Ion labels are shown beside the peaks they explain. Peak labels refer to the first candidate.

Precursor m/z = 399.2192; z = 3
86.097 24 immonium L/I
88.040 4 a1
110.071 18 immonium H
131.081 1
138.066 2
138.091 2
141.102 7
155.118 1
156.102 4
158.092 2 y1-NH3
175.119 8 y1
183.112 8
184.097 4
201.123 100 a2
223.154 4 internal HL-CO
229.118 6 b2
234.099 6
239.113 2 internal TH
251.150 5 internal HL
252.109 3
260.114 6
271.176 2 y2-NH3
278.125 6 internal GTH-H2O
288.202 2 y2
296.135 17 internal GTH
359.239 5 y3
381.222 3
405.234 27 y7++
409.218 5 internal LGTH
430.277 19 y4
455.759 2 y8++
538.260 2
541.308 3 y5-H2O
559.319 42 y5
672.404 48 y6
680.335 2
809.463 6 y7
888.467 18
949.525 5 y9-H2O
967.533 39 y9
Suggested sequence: DLGTHLEAALR - 0.99
PTMs: none; Elemental formula: C51H86N16O17; Bonds covered: 9 of 10; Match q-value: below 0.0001; Taxon: Sordaria macrospora; Precursor neutral mass: 1194.636 Da

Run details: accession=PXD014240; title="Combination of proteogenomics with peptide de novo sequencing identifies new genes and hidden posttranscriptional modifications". Source species: Sordaria macrospora. Protein cleavage by trypsin.